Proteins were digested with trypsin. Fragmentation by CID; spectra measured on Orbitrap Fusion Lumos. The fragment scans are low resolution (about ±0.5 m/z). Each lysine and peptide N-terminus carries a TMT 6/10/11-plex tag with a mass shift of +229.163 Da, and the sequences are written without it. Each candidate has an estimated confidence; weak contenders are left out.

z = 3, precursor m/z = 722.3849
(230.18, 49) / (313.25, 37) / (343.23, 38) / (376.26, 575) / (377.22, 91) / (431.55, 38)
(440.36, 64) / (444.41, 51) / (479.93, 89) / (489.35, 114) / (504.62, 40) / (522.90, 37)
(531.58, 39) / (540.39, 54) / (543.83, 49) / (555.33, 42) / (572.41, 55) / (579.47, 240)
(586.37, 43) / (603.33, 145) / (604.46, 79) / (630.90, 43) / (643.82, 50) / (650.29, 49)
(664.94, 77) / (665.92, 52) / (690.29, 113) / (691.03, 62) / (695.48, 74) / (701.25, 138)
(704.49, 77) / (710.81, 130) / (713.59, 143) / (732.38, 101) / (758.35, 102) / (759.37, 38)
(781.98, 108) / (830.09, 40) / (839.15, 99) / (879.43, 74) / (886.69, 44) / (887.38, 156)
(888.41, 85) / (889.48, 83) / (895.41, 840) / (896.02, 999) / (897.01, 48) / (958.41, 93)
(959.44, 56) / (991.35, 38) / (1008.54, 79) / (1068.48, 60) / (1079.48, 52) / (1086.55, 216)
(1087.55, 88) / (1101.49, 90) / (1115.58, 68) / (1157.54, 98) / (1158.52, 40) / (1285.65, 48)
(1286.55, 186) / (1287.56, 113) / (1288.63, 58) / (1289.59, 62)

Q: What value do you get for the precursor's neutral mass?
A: Taking the proton mass 1.00728 off the m/z and then multiplying by 3 gives 2164.133 Da.

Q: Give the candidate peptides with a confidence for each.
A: TQLWEAQAEM(ox)ENIK
Estimated confidence: 99%
Also possible: none found

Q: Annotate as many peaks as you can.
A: [(376.26, "y1"), (377.22, "y1+i"), (440.36, "y5^2"), (479.93, "b6^2"), (489.35, "y2"), (540.39, "y7^2"), (543.83, "b7^2"), (555.33, "b3-NH3"), (572.41, "b3"), (579.47, "b8^2"), (586.37, "y3-NH3"), (603.33, "y3"), (643.82, "b9^2"), (704.49, "y10^2"), (732.38, "y4"), (758.35, "b4"), (759.37, "b4+i"), (781.98, "b11^2"), (839.15, "b12^2"), (879.43, "y5"), (887.38, "b5"), (888.41, "b5+i"), (895.41, "b13^2"), (958.41, "b6"), (959.44, "b6+i"), (1008.54, "y6"), (1068.48, "b7-H2O"), (1079.48, "y7"), (1086.55, "b7"), (1087.55, "b7+i"), (1157.54, "b8"), (1158.52, "b8+i"), (1286.55, "b9"), (1287.56, "b9+i")]

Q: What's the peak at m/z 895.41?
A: m/z 895.41 = b13^2; the first 13 residues (TQLWEAQAEMENI), charge 2+.

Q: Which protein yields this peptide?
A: Rab GTPase-binding effector protein 1 (RABEP1, Q15276), residues 76 to 89.

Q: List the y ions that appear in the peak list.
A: y1, y2, y3, y4, y5, y6, y7 and y10.

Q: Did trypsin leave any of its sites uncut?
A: None were missed.